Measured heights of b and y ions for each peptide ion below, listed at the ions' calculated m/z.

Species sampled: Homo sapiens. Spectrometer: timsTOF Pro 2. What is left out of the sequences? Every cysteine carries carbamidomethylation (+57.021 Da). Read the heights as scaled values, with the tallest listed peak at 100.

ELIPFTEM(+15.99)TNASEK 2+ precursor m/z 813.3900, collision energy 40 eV
243.1339=100 b2, 276.1554=66 y2, 356.2180=32 b3, 363.1874=61 y3, 600.3392=57 b5,
649.3151=66 y6, 701.3868=48 b6, 796.3505=36 y7, 925.3931=64 y8, 1026.4408=34 y9,
1173.5093=36 y10, 1270.5620=43 y11

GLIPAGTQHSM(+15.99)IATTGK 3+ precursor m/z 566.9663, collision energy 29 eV
477.2668=31 y5, 509.3082=20 b6, 545.2715=52 y10^2+, 590.3508=31 y6, 595.7953=43 y11^2+,
624.3061=63 y12^2+, 659.8246=59 y13^2+, 708.3510=100 y14^2+, 764.8931=58 y15^2+, 824.4182=48 y8,
961.4772=14 y9, 1089.5358=34 y10, 1247.6049=6 y12

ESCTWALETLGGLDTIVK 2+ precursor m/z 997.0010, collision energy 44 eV
377.1125=55 b3, 478.1602=88 b4, 664.2396=100 b5, 735.2767=93 b6, 745.4454=49 y7,
802.4669=25 y8, 848.3607=8 b7, 915.5510=24 y9, 977.4033=68 b8, 1016.5986=95 y10,
1145.6412=71 y11, 1258.7253=76 y12, 1329.7625=33 y13

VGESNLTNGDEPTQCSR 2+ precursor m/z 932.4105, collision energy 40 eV
262.1510=55 y2, 373.1718=100 b4, 422.1816=57 y3, 487.2147=68 b5, 550.2402=54 y4,
600.2988=87 b6, 701.3464=80 b7, 748.3406=58 y6, 815.3893=67 b8, 872.4108=95 b9,
877.3832=55 y7, 987.4378=43 b10, 1049.4316=60 y9, 1163.4746=26 y10, 1264.5222=49 y11,
1491.6493=42 y13

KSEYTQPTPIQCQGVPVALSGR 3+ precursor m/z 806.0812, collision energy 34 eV
232.1404=6 y2, 319.1725=5 y3, 345.1768=8 b3, 350.2110=32 y7^2+, 399.7452=5 y8^2+,
432.2565=10 y4, 468.2271=6 b8^2+, 492.2853=4 y10^2+, 503.2936=17 y5, 508.2402=12 b4,
516.7535=11 b9^2+, 572.3006=14 y11^2+, 573.2955=9 b10^2+, 602.3621=8 y6, 609.2878=10 b5,
636.3299=8 y12^2+, 637.3248=13 b11^2+, 699.4148=100 y7, 717.3401=4 b12^2+, 737.3464=27 b6,
741.3983=32 y14^2+, 781.3694=29 b13^2+, 798.4832=5 y8, 809.8801=12 b14^2+, 834.3992=2 b7,
840.4485=9 y16^2+, 855.5047=21 y9, 859.4144=26 b15^2+, 904.4778=5 y17^2+, 907.9407=4 b16^2+,
935.4469=10 b8, 955.0016=8 y18^2+, 957.4749=2 b17^2+, 983.5632=11 y10, 992.9935=1 b18^2+,
1032.4996=2 b9, 1036.5333=3 y19^2+, 1049.5355=4 b19^2+, 1143.5939=10 y11, 1144.5707=3 y21^2+,
1145.5837=5 b10, 1271.6525=5 y12, 1273.6423=3 b11, 1384.7366=2 y13, 1433.6730=2 b12,
1481.7893=1 y14

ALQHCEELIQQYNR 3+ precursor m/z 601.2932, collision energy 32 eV
354.6748=34 y5^2+, 434.6845=29 b7^2+, 450.2459=18 b4, 452.2252=53 y3, 491.2266=6 b8^2+,
580.2838=74 y4, 610.2766=38 b5, 611.7979=32 b10^2+, 675.8271=22 b11^2+, 708.3423=95 y5,
739.3192=25 b6, 745.3463=36 y11^2+, 821.4265=64 y6, 868.3618=100 b7, 934.5105=13 y7,
981.4459=26 b8, 1094.5299=20 b9

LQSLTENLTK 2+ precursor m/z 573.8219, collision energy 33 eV
242.1499=23 b2, 248.1605=15 y2, 329.1819=19 b3, 361.2445=52 y3, 475.2875=31 y4,
604.3301=39 y5, 672.3563=14 b6, 705.3777=41 y6, 786.3992=19 b7, 818.4618=31 y7,
905.4938=100 y8, 1000.5309=12 b9, 1033.5524=13 y9

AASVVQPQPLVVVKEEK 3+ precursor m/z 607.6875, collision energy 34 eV
329.1819=40 b4, 428.2504=36 b5, 520.8212=64 y9^2+, 533.2930=26 y4, 556.3090=30 b6,
632.3614=70 y5, 633.3768=100 y11^2+, 697.4061=65 y12^2+, 731.4298=44 y6, 746.9403=51 y13^2+,
773.4536=50 b15^2+, 781.4203=36 b8, 796.4745=8 y14^2+, 830.4982=44 y7, 839.9905=38 y15^2+,
943.5823=33 y8, 1040.6350=69 y9, 1168.6936=39 y10, 1265.7463=31 y11

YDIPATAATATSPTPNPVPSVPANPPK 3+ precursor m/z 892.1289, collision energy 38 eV
244.1656=25 y2, 279.0975=49 b2, 341.2183=51 y3, 392.1816=32 b3, 453.7558=84 y9^2+,
455.2613=18 y4, 489.2344=22 b4, 526.2984=15 y5, 551.8164=51 y11^2+, 560.2715=35 b5,
608.8379=29 y12^2+, 623.3511=50 y6, 657.3643=36 y13^2+, 661.3192=20 b6, 722.4196=43 y7,
732.3563=35 b7, 756.4145=42 y15^2+, 799.9305=29 y16^2+, 803.3934=23 b8, 809.4516=26 y8,
850.4543=30 y17^2+, 885.9729=29 y18^2+, 904.4411=32 b9, 906.5043=100 y9, 972.0153=36 y20^2+,
975.4782=28 b10, 1005.5728=22 y10, 1007.5338=45 y21^2+, 1076.5259=8 b11, 1102.6255=30 y11,
1142.1027=24 y24^2+, 1313.7212=6 y13, 1361.6583=12 b14

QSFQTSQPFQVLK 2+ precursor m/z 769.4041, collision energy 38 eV
359.2653=94 y3, 363.1663=51 b3, 487.3239=71 y4, 491.2249=86 b4, 592.2726=100 b5,
634.3923=67 y5, 679.3046=67 b6, 731.4451=94 y6, 807.3632=65 b7, 859.5036=16 y7,
946.5356=51 y8, 1047.5834=75 y9, 1175.6418=82 y10, 1391.6954=56 b12

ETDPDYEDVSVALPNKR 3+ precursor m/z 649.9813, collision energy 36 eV
399.2532=56 y7^2+, 417.2568=22 y3, 492.3035=26 y9^2+, 514.3096=75 y4, 549.8170=52 y10^2+,
614.3382=100 y11^2+, 627.3937=29 y5, 695.8699=28 y12^2+, 698.4308=38 y6, 753.3834=41 y13^2+,
797.4992=23 y7, 801.9097=57 y14^2+, 859.4232=40 y15^2+, 884.5312=28 y8, 965.3370=15 b8,
983.5997=27 y9, 1098.6266=13 y10, 1227.6692=18 y11, 1390.7325=32 y12

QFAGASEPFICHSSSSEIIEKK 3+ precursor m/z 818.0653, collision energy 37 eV
276.1343=85 b2, 347.1714=65 b3, 475.2299=50 b5, 562.2620=56 b6, 846.4931=60 y7,
945.9669=52 y16^2+, 989.4830=98 y17^2+, 1053.5122=72 y19^2+, 1089.0308=100 y20^2+, 1089.4940=75 b20^2+,
1107.5892=57 y10